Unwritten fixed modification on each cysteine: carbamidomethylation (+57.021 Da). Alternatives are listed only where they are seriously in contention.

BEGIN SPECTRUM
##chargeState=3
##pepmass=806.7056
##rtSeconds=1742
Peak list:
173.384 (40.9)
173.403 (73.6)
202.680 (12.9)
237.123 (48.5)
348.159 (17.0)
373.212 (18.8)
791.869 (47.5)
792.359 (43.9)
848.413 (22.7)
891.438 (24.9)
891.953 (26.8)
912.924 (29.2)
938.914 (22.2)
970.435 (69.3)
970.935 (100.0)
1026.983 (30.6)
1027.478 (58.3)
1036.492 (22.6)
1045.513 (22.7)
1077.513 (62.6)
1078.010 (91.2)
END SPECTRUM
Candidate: TYTLDEINQGYADM(ox)RDGANVR
Reliability: 90%
Elemental formula: C100H156N30O38S | Calculated monoisotopic mass: 2417.0918 Da | Precursor error: +1.3 ppm | Explained intensity: 68% | Source protein: Putative alcohol dehydrogenase D (adhD, A0A0D8FUA1) | Position in protein: 343-363 | Measured neutral mass: 2417.095 Da
Annotation:
ion	m/z
y14++	791.869
y15++	848.413
y16++	912.924
y17++	970.435
y18++	1026.983
y19++	1077.513
y19-CH4SO++	1045.513
b3-H2O	348.159
a2	237.123
y17++ iso1	970.935
y18++ iso1	1027.478
y19++ iso1	1078.010

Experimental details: The sample was sourced from Ferrimicrobium acidiphilum DSM 19497. Conditions of this sample: run type: fraction series; strain: DSM 19497; material: cells; fraction: basic reverse phase fraction 06. Proteins were subjected to digestion with trypsin. The mass spectrometer used was Orbitrap Fusion, with HCD as the fragmentation method.